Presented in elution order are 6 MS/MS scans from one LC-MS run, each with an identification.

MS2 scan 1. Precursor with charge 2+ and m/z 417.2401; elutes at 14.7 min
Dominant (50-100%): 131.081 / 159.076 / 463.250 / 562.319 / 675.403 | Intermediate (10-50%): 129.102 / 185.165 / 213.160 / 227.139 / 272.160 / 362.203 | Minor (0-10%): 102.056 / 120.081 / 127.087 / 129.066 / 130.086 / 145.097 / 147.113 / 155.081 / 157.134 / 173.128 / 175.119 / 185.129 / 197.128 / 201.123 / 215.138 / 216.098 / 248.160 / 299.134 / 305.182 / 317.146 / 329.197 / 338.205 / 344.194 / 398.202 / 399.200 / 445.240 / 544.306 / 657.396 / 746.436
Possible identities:
1. SALVTGGTK, 99%
Modifications: none
Calculated mass: 832.4654 Da
Error: +0.3 ppm
Protein: Thioredoxin-like protein 4B (AXG93_3217s1310, A0A176VY82)
Organism: Marchantia polymorpha
Precursor neutral mass: 832.466 Da
Stretches of unproven order: none
Peaks accounted for:
mz,ion
129.102,y1-H2O
130.086,y1-NH3
131.081,a2
147.113,y1
157.134,AL-CO internal
159.076,b2
173.128,VT-CO internal
185.129,AL internal
185.165,LV-CO internal
201.123,VT internal
213.160,LV internal
216.098,TGG internal
248.160,y2
272.160,b3
305.182,y3
317.146,TGGT internal
329.197,y7-H2O 2+
338.205,y7 2+
344.194,y4-H2O
362.203,y4
445.240,y5-H2O
463.250,y5
544.306,y6-H2O
562.319,y6
657.396,y7-H2O
675.403,y7
746.436,y8

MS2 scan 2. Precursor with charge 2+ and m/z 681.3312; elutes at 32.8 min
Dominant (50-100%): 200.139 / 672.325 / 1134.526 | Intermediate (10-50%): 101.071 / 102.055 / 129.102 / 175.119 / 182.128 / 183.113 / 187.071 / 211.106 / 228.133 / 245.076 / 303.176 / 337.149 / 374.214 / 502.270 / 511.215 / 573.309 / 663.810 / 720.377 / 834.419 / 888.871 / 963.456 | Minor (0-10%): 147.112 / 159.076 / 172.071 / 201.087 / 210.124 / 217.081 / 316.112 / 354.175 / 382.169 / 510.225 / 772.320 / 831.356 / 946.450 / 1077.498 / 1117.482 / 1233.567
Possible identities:
1. QVGNENFAQAQR, 99%
Modifications: none
Calculated mass: 1360.6484 Da
Error: -0.4 ppm
Precursor neutral mass: 1360.648 Da
Stretches of unproven order: Q1-V2
Peaks accounted for:
mz,ion
101.071,a1
102.055,imm E
172.071,GN internal
175.119,y1
200.139,a2
210.124,b2-H2O
211.106,b2-NH3
228.133,b2
303.176,y2
374.214,y3
382.169,b4-NH3
502.270,y4
510.225,b5-H2O
511.215,b5-NH3
573.309,y5
672.325,p-H2O 2+
720.377,y6
772.320,b7-NH3
834.419,y7
963.456,y8
1077.498,y9
1134.526,y10

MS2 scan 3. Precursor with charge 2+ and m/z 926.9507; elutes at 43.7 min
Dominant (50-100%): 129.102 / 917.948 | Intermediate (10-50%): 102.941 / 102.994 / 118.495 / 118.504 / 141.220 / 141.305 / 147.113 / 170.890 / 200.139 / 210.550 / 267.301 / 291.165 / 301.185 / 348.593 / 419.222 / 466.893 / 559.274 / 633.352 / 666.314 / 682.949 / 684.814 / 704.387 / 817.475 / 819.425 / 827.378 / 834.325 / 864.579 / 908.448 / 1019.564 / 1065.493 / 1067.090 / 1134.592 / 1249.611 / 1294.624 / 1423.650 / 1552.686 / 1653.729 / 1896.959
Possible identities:
1. AKTEEC(cam)DTTLATLQGSK, 99%
Modifications: carbamidomethylation on C6
Calculated mass: 1851.8884 Da
Error: -0.8 ppm
Precursor neutral mass: 1851.887 Da
Stretches of unproven order: A1-K2, T12-L13, G15-S16
Peaks accounted for:
mz,ion
129.102,y1-H2O
147.113,y1
200.139,b2
291.165,y3
301.185,b3
419.222,y4
559.274,b5
633.352,y6
704.387,y7
817.475,y8
827.378,y15 2+
834.325,b7
917.948,p-H2O 2+
1019.564,y10
1134.592,y11
1294.624,y12
1423.650,y13
1552.686,y14
1653.729,y15

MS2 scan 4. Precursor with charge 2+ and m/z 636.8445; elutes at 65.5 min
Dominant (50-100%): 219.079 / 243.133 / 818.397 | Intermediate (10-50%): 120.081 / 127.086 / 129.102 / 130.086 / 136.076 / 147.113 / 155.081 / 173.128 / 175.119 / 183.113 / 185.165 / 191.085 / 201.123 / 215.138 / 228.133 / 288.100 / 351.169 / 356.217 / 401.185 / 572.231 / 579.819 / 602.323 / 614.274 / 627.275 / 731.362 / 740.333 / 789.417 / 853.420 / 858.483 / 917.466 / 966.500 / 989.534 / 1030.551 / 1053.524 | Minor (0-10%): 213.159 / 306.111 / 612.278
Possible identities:
1. LELVSEGQLER, 99%
Modifications: none
Calculated mass: 1271.6721 Da
Error: +1.8 ppm
Protein: SCP domain-containing protein (AXG93_406s1220, A0A176VBE3)
Organism: Marchantia polymorpha
Precursor neutral mass: 1271.674 Da
Stretches of unproven order: L1-E2, G7-E10
Peaks accounted for:
mz,ion
175.119,y1
185.165,LV-CO internal
213.159,LV internal
215.138,a2
243.133,b2
356.217,b3
401.185,y7-NH3 2+
602.323,y5
731.362,y6
818.397,y7
917.466,y8
1030.551,y9
Apparently also in the isolation window: M(ox)ASILQNFGM(ox)K, charge 2, m/z 636.31; its peaks: y1 147.113, b2 219.079, b3 306.111, y3 351.169, y5 612.278, y6 740.333, y7 853.420, y8 966.500

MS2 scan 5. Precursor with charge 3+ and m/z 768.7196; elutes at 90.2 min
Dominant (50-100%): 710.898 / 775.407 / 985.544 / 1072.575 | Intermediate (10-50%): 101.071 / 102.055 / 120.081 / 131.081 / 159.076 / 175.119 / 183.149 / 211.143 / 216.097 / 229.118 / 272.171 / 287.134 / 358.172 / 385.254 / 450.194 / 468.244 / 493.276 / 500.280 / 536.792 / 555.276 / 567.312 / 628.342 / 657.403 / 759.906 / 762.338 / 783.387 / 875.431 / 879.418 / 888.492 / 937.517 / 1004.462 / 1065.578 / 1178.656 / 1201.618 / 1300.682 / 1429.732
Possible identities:
1. SAQYSPAGLEVESPIFQDLPR, 99%
Modifications: none
Calculated mass: 2303.1434 Da
Error: -2.8 ppm
Precursor neutral mass: 2303.137 Da
Stretches of unproven order: S1-A2, S5-G8
Peaks accounted for:
mz,ion
101.071,imm Q
102.055,imm E
120.081,imm F
131.081,a2
159.076,b2
175.119,y1
183.149,PI-CO internal
211.143,PI internal
229.118,EV internal
272.171,y2
287.134,b3
385.254,y3
450.194,b4
468.244,PAGLE internal
493.276,y8 2+
500.280,y4
536.792,y9 2+
567.312,PAGLEV internal
628.342,y5
762.338,b8
775.407,y6
875.431,b9
888.492,y7
985.544,y8
1004.462,b10
1072.575,y9
1201.618,y10
1300.682,y11
1429.732,y12

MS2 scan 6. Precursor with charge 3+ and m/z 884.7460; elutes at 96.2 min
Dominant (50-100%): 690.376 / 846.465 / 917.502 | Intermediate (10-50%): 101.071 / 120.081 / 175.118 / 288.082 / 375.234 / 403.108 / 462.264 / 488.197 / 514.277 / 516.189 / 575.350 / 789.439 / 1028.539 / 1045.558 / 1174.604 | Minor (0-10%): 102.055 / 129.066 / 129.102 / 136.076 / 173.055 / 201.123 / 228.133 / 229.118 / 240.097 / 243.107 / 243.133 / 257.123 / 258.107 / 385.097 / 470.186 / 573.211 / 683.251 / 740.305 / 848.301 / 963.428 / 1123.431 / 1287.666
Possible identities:
1. GDDDLGQM(ox)FQQNLEQAGVDLSSLR, 99%
Modifications: oxidation on M8
Calculated mass: 2651.2133 Da
Error: +1.1 ppm
Protein: Carbohydrate kinase PfkB domain-containing protein (AXG93_2167s1060, A0A176W410)
Organism: Marchantia polymorpha
Precursor neutral mass: 2651.216 Da
Stretches of unproven order: G1-D2, Q7-M8, F9-Q10, Q11-L13, S22-L23
Peaks accounted for:
mz,ion
101.071,imm Q
102.055,imm E
120.081,imm F
129.066,AG internal
173.055,b2
175.118,y1
201.123,LS internal
228.133,NL internal
229.118,DL internal
240.097,EQ-H2O internal
243.107,QN internal
243.133,LE internal
257.123,QQ internal
258.107,EQ internal
288.082,b3
375.234,y3
385.097,b4-H2O
403.108,b4
462.264,y4
488.197,a5
514.277,y10-H2O 2+
516.189,b5
573.211,b6
575.350,y5
683.251,b7-H2O
690.376,y6
789.439,y7
846.465,y8
848.301,b8
917.502,y9
1028.539,y10-NH3
1045.558,y10
1123.431,b10
1174.604,y11

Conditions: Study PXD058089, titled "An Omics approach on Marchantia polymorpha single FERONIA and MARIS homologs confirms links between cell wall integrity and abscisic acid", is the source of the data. Organism: Marchantia polymorpha. Thalli with rhizoids ground, urea/DTT extraction, chloroform-methanol precipitation, trypsin digest; pooled library SCX StageTip fractionation; EASY-nLC 1200 C18 nanoLC, Q Exactive Plus, data-dependent Top15 HCD. Sample conditions: run type: fraction series; material: thallus with rhizoids; pooled conditions: Tak-1, Tak-2, Mpfer-1, Mpmri-1; extract: strong cation exchange fractionation; fraction: SCX fraction 5. enzyme=trypsin. The peptide ions were fragmented by HCD; the mass spectrometer was Q Exactive Plus.